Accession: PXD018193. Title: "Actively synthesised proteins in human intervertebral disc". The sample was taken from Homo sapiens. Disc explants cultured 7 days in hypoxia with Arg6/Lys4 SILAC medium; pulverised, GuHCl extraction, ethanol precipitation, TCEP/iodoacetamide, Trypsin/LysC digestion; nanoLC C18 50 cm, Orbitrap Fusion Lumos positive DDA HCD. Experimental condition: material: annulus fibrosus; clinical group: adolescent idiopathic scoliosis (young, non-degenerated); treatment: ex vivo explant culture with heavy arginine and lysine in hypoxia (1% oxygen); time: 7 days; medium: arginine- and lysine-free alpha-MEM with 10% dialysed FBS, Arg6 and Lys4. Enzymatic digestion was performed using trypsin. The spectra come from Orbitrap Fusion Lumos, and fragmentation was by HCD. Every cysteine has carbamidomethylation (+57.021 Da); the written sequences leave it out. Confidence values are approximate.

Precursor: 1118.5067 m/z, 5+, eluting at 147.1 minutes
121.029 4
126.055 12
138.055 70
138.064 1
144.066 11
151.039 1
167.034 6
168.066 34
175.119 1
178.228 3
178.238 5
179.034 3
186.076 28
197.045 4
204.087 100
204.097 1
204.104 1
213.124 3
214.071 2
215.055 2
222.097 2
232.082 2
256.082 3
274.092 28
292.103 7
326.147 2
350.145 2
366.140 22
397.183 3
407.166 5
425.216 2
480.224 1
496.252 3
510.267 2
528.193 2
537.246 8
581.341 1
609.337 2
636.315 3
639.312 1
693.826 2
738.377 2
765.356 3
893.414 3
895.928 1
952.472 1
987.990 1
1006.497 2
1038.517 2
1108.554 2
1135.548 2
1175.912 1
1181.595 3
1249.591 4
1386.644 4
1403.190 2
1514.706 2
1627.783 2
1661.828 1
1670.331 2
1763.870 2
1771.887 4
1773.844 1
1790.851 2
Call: VPNNALEGLENLTALYLQHNEIQEVGSSMR carrying about 2247 Da of N-glycan of unsettled composition, taking the precursor as the M+2 isotope peak (prob. 90%)
Neutral mass: 5587.497 Da
Peaks accounted for: 175.12 [y1 +R], 480.22 [y4 +SSM], 537.25 [y5 +G], 636.32 [y6 +V], 765.36 [y7 +E], 893.41 [y8 +Q], 1006.50 [y9 +I], 1135.55 [y10 +E], 1249.59 [y11 +N], 1386.64 [y12 +H], 693.83 [y12++], 1514.71 [y13 +Q], 1627.78 [y14 +L], 1790.85 [y15 +Y], 895.93 [y15++], 952.47 [y16++ +L], 987.99 [y17++ +A], 1038.52 [y18++ +T], 425.22 [b4], 496.25 [b5 +A], 609.34 [b6 +L], 738.38 [b7 +E], 581.34 [a6], 138.06 [HexNAc fragment], 144.07 [HexNAc fragment], 168.07 [HexNAc-2H2O], 186.08 [HexNAc-H2O], 204.09 [HexNAc], 274.09 [NeuAc-H2O], 292.10 [NeuAc], 366.14 [HexHexNAc], 528.19 [Hex2HexNAc], 1181.60 [Y1+++], 1670.33 [Y0++], 1771.89 [Y1++], 326.15 [internal PNN], 397.18 [internal PNNA], 510.27 [internal PNNAL], 639.31 [internal PNNALE]